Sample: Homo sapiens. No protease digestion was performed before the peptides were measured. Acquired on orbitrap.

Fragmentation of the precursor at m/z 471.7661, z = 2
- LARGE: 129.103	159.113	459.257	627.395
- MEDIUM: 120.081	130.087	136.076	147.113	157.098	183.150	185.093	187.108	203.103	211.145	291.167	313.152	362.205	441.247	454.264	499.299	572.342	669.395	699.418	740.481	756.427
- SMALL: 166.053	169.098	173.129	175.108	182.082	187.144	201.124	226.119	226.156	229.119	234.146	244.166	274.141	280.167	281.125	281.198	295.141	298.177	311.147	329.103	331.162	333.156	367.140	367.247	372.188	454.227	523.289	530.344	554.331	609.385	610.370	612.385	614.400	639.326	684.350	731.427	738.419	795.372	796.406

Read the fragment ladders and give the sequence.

Precursor at m/z 471.7661 and 2+, hence neutral mass 941.518 Da.

y fragments, read from the C-terminus, starting with one water and one proton (19.018):
y1 147.113: +128.095 = K
y2 234.146: +87.033 = S
y3 291.167: +57.021 = G
y4 362.205: +71.038 = A
y5 459.257: +97.052 = P
y6 572.342: +113.085 = L/I
y7 669.395: +97.053 = P
y8 756.427: +87.032 = S
MH+ minus the last y ion: 186.10 = a gap that could be W, or S + V

Reading the b ions from the N-terminus, with a proton (1.007) as the start:
b2 187.108: +186.101 = a gap that could be S + V
b3 274.141: +87.033 = S

The steps fix [gap 186.101]SPLPAGSK, where a mass stands for residues that they leave open. L stands for leucine or isoleucine, which have the same mass.

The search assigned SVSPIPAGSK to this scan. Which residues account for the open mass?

186.101: SV, 186.100 by calculation
Calculated mass 941.518 Da; observed 941.518 Da.

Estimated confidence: firm
Explained peaks: y1 = 147.113; y2 = 234.146; y3 = 291.167; y4 = 362.205; y5 = 459.257; y6 = 572.342; y7 = 669.395; y8 = 756.427; b2 = 187.108; b3 = 274.141; y1-H2O = 129.103; y1-NH3 = 130.087; y5-H2O = 441.247; y6-H2O = 554.331; y8-H2O = 738.419; b2-H2O = 169.098; a2 = 159.113; internal SP-CO = 157.098; internal PI-CO = 183.150; internal SP = 185.093; internal PI = 211.145; internal PAG = 226.119; internal SPI-H2O = 280.167; internal SPI = 298.177; internal PAGS = 313.152; internal PIPAGS = 523.289